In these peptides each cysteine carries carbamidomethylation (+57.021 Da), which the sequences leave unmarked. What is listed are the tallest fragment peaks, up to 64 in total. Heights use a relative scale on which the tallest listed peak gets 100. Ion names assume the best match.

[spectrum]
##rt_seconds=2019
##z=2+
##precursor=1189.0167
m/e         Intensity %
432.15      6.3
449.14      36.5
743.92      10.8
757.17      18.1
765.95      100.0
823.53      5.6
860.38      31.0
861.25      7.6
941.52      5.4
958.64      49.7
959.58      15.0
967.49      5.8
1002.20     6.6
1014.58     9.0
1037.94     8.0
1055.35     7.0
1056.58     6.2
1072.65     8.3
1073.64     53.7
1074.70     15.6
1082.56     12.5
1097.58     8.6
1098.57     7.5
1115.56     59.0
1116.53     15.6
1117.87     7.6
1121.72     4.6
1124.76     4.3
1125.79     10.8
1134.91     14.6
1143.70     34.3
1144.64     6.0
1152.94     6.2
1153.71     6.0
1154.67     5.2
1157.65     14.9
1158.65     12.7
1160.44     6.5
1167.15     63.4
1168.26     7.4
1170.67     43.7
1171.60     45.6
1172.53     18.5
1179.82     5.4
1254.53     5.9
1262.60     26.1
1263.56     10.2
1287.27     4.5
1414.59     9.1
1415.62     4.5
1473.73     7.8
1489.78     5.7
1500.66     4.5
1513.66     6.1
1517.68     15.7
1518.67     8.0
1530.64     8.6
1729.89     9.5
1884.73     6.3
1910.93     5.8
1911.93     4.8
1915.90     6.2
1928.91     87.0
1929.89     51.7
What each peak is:
y3 +NCR	449.14
y8	860.38
y11 +PGT	1115.56
y14 +VCR	1530.64
y14^2	765.95
y15^2 +D	823.53
y19^2	1037.94
b11	1262.60
b14 +PGT	1517.68
b19	1928.91
y3-NH3	432.15
y11-H2O	1097.58
y12-NH3	1254.53
y13-NH3	1414.59
y14-NH3	1513.66
y14-H2O^2	757.17
y17-NH3	1915.90
b14-NH3	1500.66
b19-H2O	1910.93
a14	1489.78
y8 isotope	861.25
y11 isotope	1116.53
b11 isotope	1263.56
y13-NH3 isotope	1415.62
b14 isotope	1518.67
b19 isotope	1929.89
Sequences that fit:
  AACAAWTDVCRPGTPGAADNCR, 90%
PTMs: only the fixed ones | Elemental formula: C95H149N33O33S3 | Explained intensity: 49% | Source protein: Pherophorin domain-containing protein (CHLRE_07g346698v5, A0A2K3DL16) | Position in protein: 225-246 | Organism: Chlamydomonas reinhardtii | Neutral mass: 2376.019 Da | Residues whose order the peaks leave open: A1-C3, A4-T7, V9-R11, P12-T14, P15-D19, N20-R22

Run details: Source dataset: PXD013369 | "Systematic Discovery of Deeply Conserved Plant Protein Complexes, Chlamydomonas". The analysed material came from Chlamydomonas reinhardtii. Co-fractionation mass spectrometry (CF-MS) of Chlamydomonas reinhardtii native protein extracts, used to find conserved plant protein complexes. Whole-organism extract of strain UTEX 90 was separated by size exclusion and by ion exchange chromatography. An attempted nuclear extract of the cell-wall-less strain UTEX 2337 was separated by size exclusion. Each fraction was analysed by LC-MS/MS. Recorded for this sample: run type: fraction series; material: whole cells; fraction: 50. Digestion protease: trypsin. Fragmentation used: CID. Fragments were measured at unit resolution, so match them within 0.5 m/z.